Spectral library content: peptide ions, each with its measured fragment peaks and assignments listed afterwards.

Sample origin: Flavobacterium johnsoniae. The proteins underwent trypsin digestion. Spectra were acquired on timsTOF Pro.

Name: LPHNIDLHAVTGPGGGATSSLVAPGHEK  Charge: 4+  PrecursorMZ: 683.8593
324.130 7 GHE internal
401.204 14
413.211 13 y3
421.184 10 PGHE internal
470.235 7 y4
480.218 15 HNID internal
493.928 9 b15³⁺
506.279 9 b9²⁺
506.774 14
546.263 6
564.630 6
567.289 100 y5
577.283 16
587.294 7
593.311 6
634.842 23 b12²⁺
638.325 70 y6
690.354 6 b6
732.876 10 y16²⁺
737.391 52 y7
768.897 24 b16²⁺
803.452 9 b7
850.480 13 y8
855.437 8
932.975 13 b20-H2O²⁺
937.516 14 y9
940.504 14 b8
1024.544 13 y10
1268.678 6 b12
1326.656 10
1366.699 10
1397.696 10
1422.752 7 b14
1493.743 11
1579.815 11
1607.822 31 b17
1690.857 10 b18-H2O
1846.934 12
1865.948 12
1881.979 11
Probability: 99%

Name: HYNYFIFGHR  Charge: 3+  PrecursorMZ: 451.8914
278.103 14
279.097 9
309.169 8
317.138 10
340.155 13
369.201 16 y3
370.185 13
370.200 13
392.201 10
397.150 30
398.162 17
415.172 34 b3
418.253 8
441.187 7
445.641 11
446.648 16
447.180 11
454.240 10
502.252 9
516.268 100 y4
550.242 70 a4
556.297 11
561.208 9 b4-NH3
562.229 13
578.233 74 b4
601.334 8
602.329 10
605.329 8
613.336 23
629.344 25 y5
632.788 9
643.356 10
648.794 14
673.335 13
697.317 27
725.308 16 b5
746.327 12
776.417 9 y6
803.350 9
992.518 12
Probability: 90%